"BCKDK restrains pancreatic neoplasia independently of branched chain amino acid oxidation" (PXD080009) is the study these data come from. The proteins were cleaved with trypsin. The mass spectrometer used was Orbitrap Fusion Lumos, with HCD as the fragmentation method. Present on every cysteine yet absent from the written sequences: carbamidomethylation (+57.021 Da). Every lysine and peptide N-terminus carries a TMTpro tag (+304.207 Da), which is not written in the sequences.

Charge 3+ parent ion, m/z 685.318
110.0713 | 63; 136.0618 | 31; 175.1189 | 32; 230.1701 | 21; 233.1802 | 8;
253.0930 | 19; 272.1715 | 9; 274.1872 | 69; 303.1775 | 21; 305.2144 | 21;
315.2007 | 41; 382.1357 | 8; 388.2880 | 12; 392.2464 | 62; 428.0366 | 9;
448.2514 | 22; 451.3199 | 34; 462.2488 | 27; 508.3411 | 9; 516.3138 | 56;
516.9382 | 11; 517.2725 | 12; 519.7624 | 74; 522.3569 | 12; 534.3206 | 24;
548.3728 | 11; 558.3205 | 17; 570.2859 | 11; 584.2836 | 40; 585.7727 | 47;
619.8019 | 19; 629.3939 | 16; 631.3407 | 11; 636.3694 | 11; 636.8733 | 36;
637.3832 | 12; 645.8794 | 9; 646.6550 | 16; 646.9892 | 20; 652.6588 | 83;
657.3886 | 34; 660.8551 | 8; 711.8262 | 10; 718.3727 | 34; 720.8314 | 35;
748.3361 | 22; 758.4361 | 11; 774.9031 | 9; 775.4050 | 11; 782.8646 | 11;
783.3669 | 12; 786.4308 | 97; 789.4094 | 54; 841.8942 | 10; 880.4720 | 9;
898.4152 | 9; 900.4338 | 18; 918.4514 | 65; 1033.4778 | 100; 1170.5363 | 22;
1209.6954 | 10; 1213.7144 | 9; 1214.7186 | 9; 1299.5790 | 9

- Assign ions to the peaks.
  imm. H at 110.0713 | y1+ at 175.1189 | internal HD at 253.0930 | y2+ at 274.1872 | tag ion at 305.2144 | internal EHD at 382.1357 | b1+ at 392.2464 | b6-H3PO4++ at 462.2488 | y4+ at 516.3138 | b7-H3PO4++ at 519.7624 | b3-H3PO4+ at 558.3205 | b8-H3PO4++ at 584.2836 | y10++ at 585.7727 | b9-H3PO4++ at 619.8019 | y5+ at 631.3407 | precursor-H3PO4+++ at 652.6588 | b4-H3PO4+ at 657.3886 | y6+ at 718.3727 | b11-H3PO4++ at 720.8314 | y14-H3PO4++ at 782.8646 | y14-H3PO4++ isotope at 783.3669 | b5-H3PO4+ at 786.4308 | y7+ at 789.4094 | b13-H3PO4++ at 841.8942 | y8-H2O+ at 900.4338 | y8+ at 918.4514 | y9+ at 1033.4778 | y10+ at 1170.5363 | y11+ at 1299.5790

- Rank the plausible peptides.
  - SPS(ph)VEHDEASDLEVR (confident, 98%)

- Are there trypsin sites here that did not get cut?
  Zero.

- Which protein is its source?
  Smoothelin-like protein 2 (Smtnl2, Q8CI12), residues 129 to 143.

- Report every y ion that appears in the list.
  y1, y2, y4, y5, y6, y7, y8, y9, y10 and y11.

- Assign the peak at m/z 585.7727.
  The peak at m/z 585.7727 belongs to y10++, i.e. the last 10 residues (HDEASDLEVR), charge 2+.